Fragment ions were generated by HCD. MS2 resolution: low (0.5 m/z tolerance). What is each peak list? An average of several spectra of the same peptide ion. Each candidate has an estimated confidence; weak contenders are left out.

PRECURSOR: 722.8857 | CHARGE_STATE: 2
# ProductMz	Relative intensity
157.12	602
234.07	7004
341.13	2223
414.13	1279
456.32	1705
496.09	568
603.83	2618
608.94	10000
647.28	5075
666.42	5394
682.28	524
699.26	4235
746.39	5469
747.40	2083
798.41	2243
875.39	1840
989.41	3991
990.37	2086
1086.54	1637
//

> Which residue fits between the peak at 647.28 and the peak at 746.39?
Peak-to-peak difference 99.11; matches valine (V), residue mass 99.07.

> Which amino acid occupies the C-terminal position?
That is lysine (K).

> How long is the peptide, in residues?
Peptide length = 13 residues.

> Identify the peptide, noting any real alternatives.
#1 LDLNDKVNVEASK, probability 99%

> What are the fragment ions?
y2 = 234.07, b6-H2O²⁺ = 341.13, b4 = 456.32, y11²⁺ = 608.94, y6 = 647.28, y12²⁺ = 666.42, b6-NH3 = 682.28, b6 = 699.26, y7 = 746.39, y7+i = 747.40, b7 = 798.41, y9 = 989.41, y9+i = 990.37, y10-NH3 = 1086.54